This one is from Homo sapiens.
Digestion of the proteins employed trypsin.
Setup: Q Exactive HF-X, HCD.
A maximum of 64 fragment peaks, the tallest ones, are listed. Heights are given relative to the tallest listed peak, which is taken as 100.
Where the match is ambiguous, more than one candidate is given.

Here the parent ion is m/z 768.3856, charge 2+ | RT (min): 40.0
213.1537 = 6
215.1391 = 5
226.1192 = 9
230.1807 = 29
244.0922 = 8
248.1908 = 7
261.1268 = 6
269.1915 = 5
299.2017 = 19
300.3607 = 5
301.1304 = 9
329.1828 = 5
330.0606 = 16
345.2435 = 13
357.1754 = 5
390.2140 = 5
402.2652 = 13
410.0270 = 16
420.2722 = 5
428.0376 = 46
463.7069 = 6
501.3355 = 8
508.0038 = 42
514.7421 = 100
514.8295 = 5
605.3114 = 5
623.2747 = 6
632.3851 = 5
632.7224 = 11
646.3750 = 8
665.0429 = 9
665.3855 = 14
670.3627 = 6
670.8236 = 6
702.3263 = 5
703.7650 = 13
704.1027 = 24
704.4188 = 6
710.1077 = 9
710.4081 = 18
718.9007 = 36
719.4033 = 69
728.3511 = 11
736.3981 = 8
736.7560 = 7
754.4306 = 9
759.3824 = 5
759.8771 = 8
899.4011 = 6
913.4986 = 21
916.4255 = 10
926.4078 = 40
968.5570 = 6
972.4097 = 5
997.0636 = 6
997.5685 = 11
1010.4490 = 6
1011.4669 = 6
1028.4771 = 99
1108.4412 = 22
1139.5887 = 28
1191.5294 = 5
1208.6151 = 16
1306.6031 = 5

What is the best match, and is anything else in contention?
- K(+4)PS(ph)PEPEGEVGPPK(+4) | confident, 99%

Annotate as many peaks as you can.
| m/z | ion |
|---|---|
| 213.1537 | b2-NH3 |
| 230.1807 | b2 |
| 248.1908 | y2 |
| 299.2017 | b3-H3PO4 |
| 345.2435 | y3 |
| 402.2652 | y4 |
| 501.3355 | y5 |
| 623.2747 | b5 |
| 702.3263 | y13²⁺ |
| 719.4033 | precursor-H3PO4²⁺ |
| 759.3824 | precursor-H2O²⁺ |
| 759.8771 | precursor-NH3²⁺ |
| 913.4986 | y9 |
| 1139.5887 | y11 |
| 1191.5294 | b11 |
| 1208.6151 | y12-H3PO4 |
| 1306.6031 | y12 |